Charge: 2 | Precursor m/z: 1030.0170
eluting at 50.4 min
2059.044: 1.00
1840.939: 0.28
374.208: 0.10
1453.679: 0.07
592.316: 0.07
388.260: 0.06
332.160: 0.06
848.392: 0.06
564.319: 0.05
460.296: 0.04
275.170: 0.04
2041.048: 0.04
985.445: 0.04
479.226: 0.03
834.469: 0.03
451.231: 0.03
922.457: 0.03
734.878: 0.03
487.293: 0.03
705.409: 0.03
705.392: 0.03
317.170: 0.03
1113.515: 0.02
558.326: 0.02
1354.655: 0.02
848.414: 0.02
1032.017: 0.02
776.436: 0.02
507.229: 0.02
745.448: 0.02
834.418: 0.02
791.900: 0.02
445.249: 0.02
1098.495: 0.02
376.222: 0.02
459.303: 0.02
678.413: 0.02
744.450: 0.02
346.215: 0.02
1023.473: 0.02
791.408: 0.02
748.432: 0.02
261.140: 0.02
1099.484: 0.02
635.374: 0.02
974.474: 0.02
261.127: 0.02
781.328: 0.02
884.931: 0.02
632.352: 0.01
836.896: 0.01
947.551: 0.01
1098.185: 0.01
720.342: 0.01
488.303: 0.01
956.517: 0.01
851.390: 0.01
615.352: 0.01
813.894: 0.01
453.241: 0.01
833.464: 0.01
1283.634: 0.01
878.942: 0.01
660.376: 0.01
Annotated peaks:
y3: 275.170
y4: 388.260
y8: 848.392
y9: 985.445
y10: 1113.515
y12: 1283.634
y13: 1354.655
y17: 1840.939
b4: 479.226
b5: 592.316
b6: 705.392
b7: 776.436
b8: 833.464
a4: 451.231
a5: 564.319
parent: 2059.044
APY internal: 332.160
PYL internal: 374.208
PYLI internal: 487.293
PYLIA internal: 558.326
PYLIAG internal: 615.352
Sequence: FAPYLIAGIQHGC(cam)QDIGAK (very strong, 99%)
Mods: carbamidomethylation on C13
Error: -7.9 ppm
Explained intensity: 69%
Bond coverage: 11 of 18
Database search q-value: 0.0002
Order not fixed by the main ion series: F1-A2, P3-Y4, G12-D15, G17-K19

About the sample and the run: The proteins underwent trypsin digestion. Run on timsTOF Pro.